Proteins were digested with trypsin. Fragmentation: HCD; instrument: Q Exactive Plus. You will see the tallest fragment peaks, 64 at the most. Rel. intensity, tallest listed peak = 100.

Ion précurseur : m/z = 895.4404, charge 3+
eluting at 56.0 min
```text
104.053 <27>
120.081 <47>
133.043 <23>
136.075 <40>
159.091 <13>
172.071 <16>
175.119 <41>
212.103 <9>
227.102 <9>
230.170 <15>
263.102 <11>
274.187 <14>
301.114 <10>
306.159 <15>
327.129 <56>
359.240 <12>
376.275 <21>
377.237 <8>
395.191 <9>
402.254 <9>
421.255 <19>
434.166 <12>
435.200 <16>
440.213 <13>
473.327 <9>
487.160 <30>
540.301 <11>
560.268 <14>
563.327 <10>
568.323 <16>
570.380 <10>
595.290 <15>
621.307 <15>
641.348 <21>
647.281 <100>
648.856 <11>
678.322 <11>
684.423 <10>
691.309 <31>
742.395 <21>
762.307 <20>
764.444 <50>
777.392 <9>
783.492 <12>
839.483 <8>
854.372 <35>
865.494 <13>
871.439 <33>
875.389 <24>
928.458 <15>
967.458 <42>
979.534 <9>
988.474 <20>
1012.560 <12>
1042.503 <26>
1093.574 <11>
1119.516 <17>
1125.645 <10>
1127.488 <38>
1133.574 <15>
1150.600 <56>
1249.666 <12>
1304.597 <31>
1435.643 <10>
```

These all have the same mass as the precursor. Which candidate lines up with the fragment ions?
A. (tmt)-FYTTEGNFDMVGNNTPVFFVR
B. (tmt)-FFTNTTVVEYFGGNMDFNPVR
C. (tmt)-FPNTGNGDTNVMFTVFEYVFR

Which one? A, (tmt)-FYTTEGNFDMVGNNTPVFFVR.

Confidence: 0.99
Ion assignments:
104.05,immonium M
120.08,immonium F
136.08,immonium Y
172.07,internal GN
175.12,y1
230.17,whole tag
263.10,internal FD
274.19,y2
301.11,internal EGN
377.24,b1
421.26,y3
434.17,internal GNFD
540.30,b2
568.32,y4
641.35,b3
742.40,b4
764.44,y6
865.49,y7
871.44,b5
928.46,b6
979.53,y8
1042.50,b7
1093.57,y9
1133.57,y10-17
1150.60,y10
1249.67,y11
1304.60,b9
1435.64,b10
Further peaks fit a co-eluting peptide: (tmt)-TAC(cam)MYIC(cam)PNDLMILDPDEMR/3 at m/z 896.41, with y2 306.16, b2 402.25, y3 435.20, y5 647.28, y6 762.31, y7 875.39, y8 988.47, y9 1119.52